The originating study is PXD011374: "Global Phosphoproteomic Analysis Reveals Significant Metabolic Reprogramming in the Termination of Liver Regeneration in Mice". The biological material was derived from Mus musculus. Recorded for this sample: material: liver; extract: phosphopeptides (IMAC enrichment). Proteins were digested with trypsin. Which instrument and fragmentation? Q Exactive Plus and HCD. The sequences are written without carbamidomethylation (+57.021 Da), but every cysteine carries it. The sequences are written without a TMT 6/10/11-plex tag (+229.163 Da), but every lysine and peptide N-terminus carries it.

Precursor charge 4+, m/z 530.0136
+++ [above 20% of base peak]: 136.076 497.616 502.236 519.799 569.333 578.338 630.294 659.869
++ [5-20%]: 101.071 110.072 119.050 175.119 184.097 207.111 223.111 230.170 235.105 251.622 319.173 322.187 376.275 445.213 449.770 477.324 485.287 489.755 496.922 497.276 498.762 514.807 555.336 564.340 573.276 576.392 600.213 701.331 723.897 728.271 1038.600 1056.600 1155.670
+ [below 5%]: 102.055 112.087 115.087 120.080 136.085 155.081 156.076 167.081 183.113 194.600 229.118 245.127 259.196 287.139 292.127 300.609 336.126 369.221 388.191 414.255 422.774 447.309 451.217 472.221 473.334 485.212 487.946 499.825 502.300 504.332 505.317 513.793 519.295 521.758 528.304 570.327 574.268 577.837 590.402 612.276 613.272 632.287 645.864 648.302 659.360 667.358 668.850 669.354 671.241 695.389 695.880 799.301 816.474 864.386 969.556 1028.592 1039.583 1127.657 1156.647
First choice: VRPASSAASVYAGAGGS[Phospho]GSR
Conf.: 95%
Alternative assignments: none
Precursor mass error: -0.6 ppm | Share of listed intensity explained: 63% | Bonds covered: 11 of 19 | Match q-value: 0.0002 | Observed mass: 2116.025 Da | Order not shown by the fragments: V1-S6, G15-S17, G18-S19
Peak labels: [(175.119, "y1 +R"), (319.173, "y3 +GS"), (600.213, "y6 +GGS[Phospho]"), (300.609, "y6++"), (671.241, "y7 +A"), (336.126, "y7++"), (728.271, "y8 +G"), (799.301, "y9 +A"), (414.255, "b6++"), (449.770, "b7++ +A"), (969.556, "b8 +A"), (485.287, "b8++"), (1056.600, "b9 +S"), (1155.670, "b10 +V"), (578.338, "b10++"), (659.869, "b11++ +Y"), (695.389, "b12++ +A"), (723.897, "b13++ +G"), (245.127, "y2-NH3"), (388.191, "y4-H3PO4"), (194.600, "y4-H3PO4++"), (445.213, "y5-H3PO4"), (223.111, "y5-H3PO4++"), (502.236, "y6-H3PO4"), (251.622, "y6-H3PO4++"), (573.276, "y7-H3PO4"), (287.139, "y7-H3PO4++"), (630.294, "y8-H3PO4"), (701.331, "y9-H3PO4"), (864.386, "y10-H3PO4"), (1038.600, "b9-H2O"), (1039.583, "b9-NH3"), (519.799, "b9-H2O++"), (569.333, "b10-H2O++"), (292.127, "internal-YAG"), (112.087, "R-NH3 immonium"), (136.076, "Y immonium"), (230.170, "whole tag")]